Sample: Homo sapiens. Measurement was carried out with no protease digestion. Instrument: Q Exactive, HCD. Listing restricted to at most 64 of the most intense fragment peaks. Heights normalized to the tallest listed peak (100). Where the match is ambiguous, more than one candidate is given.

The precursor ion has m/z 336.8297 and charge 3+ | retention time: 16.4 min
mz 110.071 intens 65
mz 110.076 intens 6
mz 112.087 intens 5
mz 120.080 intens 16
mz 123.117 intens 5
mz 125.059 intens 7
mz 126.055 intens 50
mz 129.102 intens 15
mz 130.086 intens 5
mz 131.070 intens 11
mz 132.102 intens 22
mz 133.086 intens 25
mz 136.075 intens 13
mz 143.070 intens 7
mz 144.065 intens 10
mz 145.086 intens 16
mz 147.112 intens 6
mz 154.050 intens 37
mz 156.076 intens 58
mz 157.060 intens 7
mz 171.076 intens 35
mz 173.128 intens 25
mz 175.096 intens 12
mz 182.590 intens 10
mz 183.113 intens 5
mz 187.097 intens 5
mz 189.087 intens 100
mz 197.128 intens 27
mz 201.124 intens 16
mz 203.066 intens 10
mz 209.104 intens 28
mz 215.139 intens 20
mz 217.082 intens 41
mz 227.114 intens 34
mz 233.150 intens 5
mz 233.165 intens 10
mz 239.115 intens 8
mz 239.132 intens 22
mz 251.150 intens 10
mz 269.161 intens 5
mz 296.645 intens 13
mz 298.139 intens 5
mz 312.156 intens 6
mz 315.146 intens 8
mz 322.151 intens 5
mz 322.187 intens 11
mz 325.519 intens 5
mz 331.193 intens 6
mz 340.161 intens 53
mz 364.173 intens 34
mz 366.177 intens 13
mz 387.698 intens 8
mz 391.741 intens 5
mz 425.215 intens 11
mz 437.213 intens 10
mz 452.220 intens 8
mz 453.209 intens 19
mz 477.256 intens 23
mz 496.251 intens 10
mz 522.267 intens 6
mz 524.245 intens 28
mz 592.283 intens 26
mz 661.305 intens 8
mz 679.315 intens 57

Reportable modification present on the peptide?
No, none to report.

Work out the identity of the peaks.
{"y1+ +H": 156.076, "y2+ +A": 227.114, "y3+ +H": 364.173, "y3++": 182.590, "y4+ +L": 477.256, "y4++": 239.132, "y5+ +D": 592.283, "y5++": 296.645, "y6+ +S": 679.315, "y6++": 340.161, "b2+ +SE": 217.082, "y2-H2O+": 209.104, "y6-H2O+": 661.305, "y7-H2O++": 387.698, "y8-H2O++": 452.220, "b3-H2O+": 312.156, "a2+": 189.087, "int(LS-CO)": 173.128, "int(LS-H2O)": 183.113, "int(LS)": 201.124, "int(SD)": 203.066, "int(LH)": 251.150, "int(LHA)": 322.187, "int(DLH)": 366.177, "int(DLHA)": 437.213, "int(SDLH)": 453.209, "immonium H": 110.071}

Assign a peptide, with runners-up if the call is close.
SELSDLHAH (confidence 99%)

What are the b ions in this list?
b2.